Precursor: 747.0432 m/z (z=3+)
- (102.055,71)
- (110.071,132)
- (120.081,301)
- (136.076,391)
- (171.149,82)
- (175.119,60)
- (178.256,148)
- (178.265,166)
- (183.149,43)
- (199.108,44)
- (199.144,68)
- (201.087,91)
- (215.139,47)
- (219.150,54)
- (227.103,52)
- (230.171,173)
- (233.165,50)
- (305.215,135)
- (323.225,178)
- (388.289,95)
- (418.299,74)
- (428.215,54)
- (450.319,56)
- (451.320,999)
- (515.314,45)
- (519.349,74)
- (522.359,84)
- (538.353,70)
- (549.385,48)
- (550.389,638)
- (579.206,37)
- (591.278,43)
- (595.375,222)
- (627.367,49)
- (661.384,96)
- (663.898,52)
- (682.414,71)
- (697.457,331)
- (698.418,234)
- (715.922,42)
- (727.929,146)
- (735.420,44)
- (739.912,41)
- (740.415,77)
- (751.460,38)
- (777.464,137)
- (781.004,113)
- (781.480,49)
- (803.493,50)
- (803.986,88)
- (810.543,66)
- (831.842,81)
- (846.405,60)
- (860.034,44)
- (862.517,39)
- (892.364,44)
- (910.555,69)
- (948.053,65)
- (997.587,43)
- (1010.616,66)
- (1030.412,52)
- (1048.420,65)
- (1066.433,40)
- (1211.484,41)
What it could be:
- VVNDYGEDSSYAELFVK[+304.2071]	confident, 99%
Modifications: a TMTpro tag on K17; Monoisotopic mass: 2238.1017 Da; Share of listed intensity explained: 49%; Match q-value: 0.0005; Protein: Titin (Ttn, A2ASS6); Neutral mass: 2238.108 Da
Matched peaks:
m/z 451.320: y(1)
m/z 550.389: y(2)
m/z 697.457: y(3)
m/z 810.543: y(4)
m/z 1010.616: y(6)
m/z 199.144: b(2)
m/z 428.215: b(4)
m/z 591.278: b(5)
m/z 892.364: b(8)
m/z 1066.433: b(10)
m/z 1048.420: b(10)-H2O
m/z 1211.484: b(11)-H2O
m/z 171.149: a(2)
m/z 201.087: int. AE
m/z 102.055: immonium E
m/z 120.081: immonium F
m/z 136.076: immonium Y
m/z 305.215: whole tag

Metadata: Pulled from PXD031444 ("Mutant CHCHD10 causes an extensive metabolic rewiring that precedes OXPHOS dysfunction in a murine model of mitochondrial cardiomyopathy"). Origin (species): Mus musculus. Conditions of this sample: material: heart. Proteins were proteolysed with trypsin. The spectra come from Orbitrap Fusion Lumos, and fragmentation was by HCD.